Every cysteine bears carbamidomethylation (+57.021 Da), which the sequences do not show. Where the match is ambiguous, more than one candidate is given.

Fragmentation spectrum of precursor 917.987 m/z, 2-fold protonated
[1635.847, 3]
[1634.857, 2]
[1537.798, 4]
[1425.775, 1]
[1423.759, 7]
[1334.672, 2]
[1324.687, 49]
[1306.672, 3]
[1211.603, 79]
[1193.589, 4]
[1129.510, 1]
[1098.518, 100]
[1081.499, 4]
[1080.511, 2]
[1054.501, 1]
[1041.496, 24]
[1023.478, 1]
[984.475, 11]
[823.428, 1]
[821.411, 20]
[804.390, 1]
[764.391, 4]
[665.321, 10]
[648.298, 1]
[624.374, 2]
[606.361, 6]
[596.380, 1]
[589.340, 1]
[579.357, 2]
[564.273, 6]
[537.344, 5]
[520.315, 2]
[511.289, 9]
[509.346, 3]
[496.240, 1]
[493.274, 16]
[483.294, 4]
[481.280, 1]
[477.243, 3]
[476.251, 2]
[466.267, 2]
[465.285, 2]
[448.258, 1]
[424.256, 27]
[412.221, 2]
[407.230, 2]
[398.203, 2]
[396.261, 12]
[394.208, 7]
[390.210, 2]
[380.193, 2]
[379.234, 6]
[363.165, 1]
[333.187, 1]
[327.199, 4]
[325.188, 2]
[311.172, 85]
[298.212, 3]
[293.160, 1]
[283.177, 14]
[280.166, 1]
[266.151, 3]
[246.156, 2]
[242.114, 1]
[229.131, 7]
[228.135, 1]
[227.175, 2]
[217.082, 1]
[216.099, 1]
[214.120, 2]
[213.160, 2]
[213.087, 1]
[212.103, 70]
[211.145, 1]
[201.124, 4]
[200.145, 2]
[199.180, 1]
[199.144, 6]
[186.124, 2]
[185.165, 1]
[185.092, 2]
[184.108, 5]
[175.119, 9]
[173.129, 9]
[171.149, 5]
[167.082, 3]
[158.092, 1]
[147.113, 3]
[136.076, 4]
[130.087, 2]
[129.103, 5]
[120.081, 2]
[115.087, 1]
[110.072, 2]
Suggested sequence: SLPNVILGGYGVTSSGSAR
Probability correct: 99%
Also possible: nothing close
Modified residues: none | Molecular formula: C79H131N23O27 | Calculated mass: 1833.9585 Da | Bond coverage: 17 of 18 | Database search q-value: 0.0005 | Measured neutral mass: 1833.959 Da
Ions assigned:
- y1, 175.119
- y2, 246.156
- y3, 333.187
- y4, 390.210
- y5, 477.243
- y6, 564.273
- y7, 665.321
- y8, 764.391
- y9, 821.411
- y10, 984.475
- y11, 1041.496
- y12, 1098.518
- y13, 1211.603
- y14, 1324.687
- y15, 1423.759
- y16, 1537.798
- y17, 1634.857
- b2, 201.124
- b4, 412.221
- b5, 511.289
- b6, 624.374
- y1-17, 158.092
- y2-17, 229.131
- y7-17, 648.298
- y9-17, 804.390
- y11-18, 1023.478
- y12-18, 1080.511
- y12-17, 1081.499
- y13-18, 1193.589
- y14-18, 1306.672
- b3-18, 280.166
- b4-18, 394.208
- b5-18, 493.274
- b6-18, 606.361
- a2, 173.129
- a5, 483.294
- a6, 596.380
- PN-28 internal, 184.108
- VI-28 internal, 185.165
- NV-28 internal, 186.124
- IL-28 internal, 199.180
- LP internal, 211.145
- PN internal, 212.103
- VI internal, 213.160
- NV internal, 214.120
- GSA internal, 216.099
- IL internal, 227.175
- LGG internal, 228.135
- PNV internal, 311.172
- LPN internal, 325.188
- LPNV internal, 424.256
- PNVIL internal, 537.344
- immonium Y, 136.076
- y17 13C, 1635.847

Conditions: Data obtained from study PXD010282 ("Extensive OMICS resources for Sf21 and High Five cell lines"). The study's record names Spodoptera frugiperda and Trichoplusia ni. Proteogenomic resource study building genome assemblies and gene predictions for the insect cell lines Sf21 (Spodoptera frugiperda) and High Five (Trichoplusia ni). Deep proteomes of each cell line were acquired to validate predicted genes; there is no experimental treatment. The sample: strain: Sf21; material: cells; extract: tryptic peptides, high pH reversed-phase prefractionated; method: MaxQuant Andromeda peak list, HCD FTMS. The proteins were cleaved with trypsin. The software merged each recognised isotope cluster into one peak at charge 1.